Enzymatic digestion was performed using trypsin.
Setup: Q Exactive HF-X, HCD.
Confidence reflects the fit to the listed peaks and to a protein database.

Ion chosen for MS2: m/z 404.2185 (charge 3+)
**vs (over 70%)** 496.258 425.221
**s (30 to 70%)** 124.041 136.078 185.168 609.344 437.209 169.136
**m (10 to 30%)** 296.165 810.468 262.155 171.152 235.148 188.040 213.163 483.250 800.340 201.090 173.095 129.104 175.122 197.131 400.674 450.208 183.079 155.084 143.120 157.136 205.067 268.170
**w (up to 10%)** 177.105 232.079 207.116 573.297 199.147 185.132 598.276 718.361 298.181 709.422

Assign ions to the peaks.
y1 +R = 175.122, y4 +HGN = 483.250, y5 +N(deam) = 598.276, y7 +SD = 800.340, y7(2+) = 400.674, y8(2+) +V = 450.208, b2 +VL = 213.163, a2 = 185.168

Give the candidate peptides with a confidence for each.
VLVVSDN(deam)HGNR, 95%

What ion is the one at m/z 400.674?
The ion at m/z 400.674 is y7(2+), corresponding to the last 7 residues (SDNHGNR), charge 2+.

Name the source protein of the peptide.
Phosphoesterase (ysnB, A0A1D2KT03, Brochothrix thermosphacta), residues 3 to 13.